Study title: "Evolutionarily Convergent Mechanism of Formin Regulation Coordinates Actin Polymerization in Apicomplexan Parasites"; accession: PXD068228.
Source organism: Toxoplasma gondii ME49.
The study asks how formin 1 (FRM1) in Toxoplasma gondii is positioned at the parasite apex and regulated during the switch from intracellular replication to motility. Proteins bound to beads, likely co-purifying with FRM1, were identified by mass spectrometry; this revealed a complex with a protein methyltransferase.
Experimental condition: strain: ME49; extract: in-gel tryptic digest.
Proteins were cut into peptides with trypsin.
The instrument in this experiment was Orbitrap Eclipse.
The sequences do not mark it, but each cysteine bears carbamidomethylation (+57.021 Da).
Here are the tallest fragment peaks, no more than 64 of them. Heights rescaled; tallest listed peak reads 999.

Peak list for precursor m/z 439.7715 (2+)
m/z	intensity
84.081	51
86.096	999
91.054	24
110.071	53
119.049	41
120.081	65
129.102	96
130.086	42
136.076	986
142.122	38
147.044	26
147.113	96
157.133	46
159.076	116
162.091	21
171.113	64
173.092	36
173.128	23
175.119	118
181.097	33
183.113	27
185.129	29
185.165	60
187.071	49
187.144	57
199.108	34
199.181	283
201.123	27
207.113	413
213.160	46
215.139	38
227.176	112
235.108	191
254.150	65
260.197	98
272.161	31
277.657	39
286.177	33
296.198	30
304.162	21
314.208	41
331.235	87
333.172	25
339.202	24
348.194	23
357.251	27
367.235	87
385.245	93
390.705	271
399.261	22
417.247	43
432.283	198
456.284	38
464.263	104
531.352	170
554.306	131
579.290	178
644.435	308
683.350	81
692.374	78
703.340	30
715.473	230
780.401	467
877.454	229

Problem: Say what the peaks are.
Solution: 147.113 y(1), 260.197 y(2), 331.235 y(3), 432.283 y(4), 531.352 y(5), 644.435 y(6), 715.473 y(7), 235.108 b(2), 348.194 b(3), 129.102 y(1)-H2O, 130.086 y(1)-NH3, 314.208 y(3)-NH3, 207.113 a(2), 157.133 int. AL-CO, 173.092 int. TA, 173.128 int. VT-CO, 183.113 int. VT-H2O, 185.129 int. AL, 185.165 int. LV-CO, 201.123 int. VT, 213.160 int. LV, 254.150 int. VTA-H2O, 272.161 int. VTA, 286.177 int. TAL, 385.245 int. ALVT, 84.081 immonium K-NH3, 86.096 immonium L/I, 136.076 immonium Y

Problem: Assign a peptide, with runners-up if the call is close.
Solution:
  YALVTALK (confident)

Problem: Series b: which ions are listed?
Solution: b2 and b3.

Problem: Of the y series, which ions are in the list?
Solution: y1, y2, y3, y4, y5, y6 and y7.

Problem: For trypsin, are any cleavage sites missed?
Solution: No.

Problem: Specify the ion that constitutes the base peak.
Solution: The ion immonium L/I accounts for m/z 86.096: the immonium ion of leucine or isoleucine.